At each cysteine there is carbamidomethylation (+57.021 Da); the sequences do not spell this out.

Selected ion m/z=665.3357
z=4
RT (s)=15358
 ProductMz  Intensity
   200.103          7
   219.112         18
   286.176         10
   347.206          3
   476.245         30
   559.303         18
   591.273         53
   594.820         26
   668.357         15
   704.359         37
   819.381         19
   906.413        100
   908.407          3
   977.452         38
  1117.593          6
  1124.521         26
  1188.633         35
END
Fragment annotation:
347.206,y_3
476.245,y_4
591.273,y_5
704.359,y_6
819.381,y_7
906.413,y_8
977.452,y_9
1124.521,y_10
286.176,b_3
1117.593,b_10
559.303,b_10^2+
1188.633,b_11
594.820,b_11^2+
668.357,b_12^2+
200.103,internal AQ
219.112,internal AF
Best match: TALAQYRELAAFAQFASDLDEATR [confident]
Modified residues: none | Chemical formula: C117H180N32O39 | Monoisotopic mass: 2657.3085 Da | Mass error: +1.9 ppm | Matched intensity: 99% | Backbone bonds with an ion: 12 of 23 | Neutral mass: 2657.314 Da

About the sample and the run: Species: Pseudomonas putida KT2440. Recorded for this sample: strain: PaW85 (KT2440 isogenic); material: whole cells; genotype: truA deletion; medium: M9 glucose + casamino acids; time: mid-log phase. Digest: trypsin. Acquisition was done on LTQ Orbitrap XL.